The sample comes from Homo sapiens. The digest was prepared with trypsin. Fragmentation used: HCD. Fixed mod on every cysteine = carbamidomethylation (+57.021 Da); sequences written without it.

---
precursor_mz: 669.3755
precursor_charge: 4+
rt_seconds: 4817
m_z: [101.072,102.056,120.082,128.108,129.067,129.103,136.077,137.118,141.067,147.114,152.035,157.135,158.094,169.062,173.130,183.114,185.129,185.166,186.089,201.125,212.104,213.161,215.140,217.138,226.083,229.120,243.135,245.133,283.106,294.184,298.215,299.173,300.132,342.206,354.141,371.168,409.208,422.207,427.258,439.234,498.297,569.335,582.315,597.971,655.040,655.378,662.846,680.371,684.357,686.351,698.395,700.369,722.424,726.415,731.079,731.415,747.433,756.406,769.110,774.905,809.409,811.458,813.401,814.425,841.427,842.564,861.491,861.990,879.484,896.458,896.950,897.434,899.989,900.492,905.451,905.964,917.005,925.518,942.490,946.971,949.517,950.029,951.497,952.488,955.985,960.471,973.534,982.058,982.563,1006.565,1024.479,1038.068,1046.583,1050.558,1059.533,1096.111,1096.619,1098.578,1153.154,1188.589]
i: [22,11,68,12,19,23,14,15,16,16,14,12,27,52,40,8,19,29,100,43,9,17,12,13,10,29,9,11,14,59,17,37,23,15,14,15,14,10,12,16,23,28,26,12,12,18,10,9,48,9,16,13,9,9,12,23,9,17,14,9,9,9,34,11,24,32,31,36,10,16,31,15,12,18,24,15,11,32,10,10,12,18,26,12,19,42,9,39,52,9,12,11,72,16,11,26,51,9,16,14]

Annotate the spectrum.
ion	m/z
imm Q	101.072
imm E	102.056
imm F	120.082
y1-H2O	129.103
imm Y	136.077
y1	147.114
a2	158.094
b2-NH3	169.062
b2	186.089
b3-NH3	283.106
y2	294.184
internal IAL	298.215
internal NAL	299.173
b3	300.132
internal LVE	342.206
b4-NH3	354.141
b4	371.168
y3	409.208
internal IALE	427.258
y12 3+	498.297
y16 3+	655.040
y16 3+ isotope	655.378
y5	700.369
y18 3+	731.079
y18 3+ isotope	731.415
y14 2+	861.491
y14 2+ isotope	861.990
y15-NH3 2+	917.005
y15 2+	925.518
y7	942.490
y16-NH3 2+	973.534
y16 2+	982.058
y16 2+ isotope	982.563
y17-NH3 2+	1038.068
y17 2+	1046.583
y18 2+	1096.111
y18 2+ isotope	1096.619

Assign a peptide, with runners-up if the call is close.
1) GQNALVELQTQRPIALELYKDFK (confidence 99%)

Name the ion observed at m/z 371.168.
m/z 371.168 is b4: the first 4 residues (GQNA), charge 1+.

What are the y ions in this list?
y1, y2, y3, y5, y7, y12, y14, y15, y16, y17 and y18.

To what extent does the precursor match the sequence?
The expected m/z is 669.3695, making the error +8.9 ppm.

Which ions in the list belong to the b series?
b2, b3 and b4.